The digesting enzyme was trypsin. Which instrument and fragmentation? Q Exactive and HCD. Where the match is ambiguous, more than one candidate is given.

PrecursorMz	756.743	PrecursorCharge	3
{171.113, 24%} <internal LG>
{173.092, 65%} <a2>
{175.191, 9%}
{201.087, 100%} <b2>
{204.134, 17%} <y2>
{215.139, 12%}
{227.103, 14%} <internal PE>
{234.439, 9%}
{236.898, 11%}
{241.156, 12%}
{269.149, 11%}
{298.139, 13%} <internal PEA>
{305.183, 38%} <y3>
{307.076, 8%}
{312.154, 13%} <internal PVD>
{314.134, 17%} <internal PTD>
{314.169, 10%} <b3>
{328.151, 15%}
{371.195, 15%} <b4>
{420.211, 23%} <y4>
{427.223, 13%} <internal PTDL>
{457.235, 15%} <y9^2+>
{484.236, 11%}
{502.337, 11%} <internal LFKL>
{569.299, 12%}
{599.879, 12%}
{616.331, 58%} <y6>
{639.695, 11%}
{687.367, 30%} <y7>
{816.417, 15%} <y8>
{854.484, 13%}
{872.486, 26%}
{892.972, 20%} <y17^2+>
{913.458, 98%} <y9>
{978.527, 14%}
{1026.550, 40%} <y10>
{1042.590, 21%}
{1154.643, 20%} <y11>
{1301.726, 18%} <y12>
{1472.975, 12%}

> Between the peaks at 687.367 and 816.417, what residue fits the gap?
Measured gap 129.050 versus residue mass 129.043: a match to glutamate (E).

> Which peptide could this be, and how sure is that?
AELGLGPTDLFKLPEAPVDTGK (firm)

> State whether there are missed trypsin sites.
1, C-terminal to K12.

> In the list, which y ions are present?
y2, y3, y4, y6, y7, y8, y9, y10, y11, y12 and y17.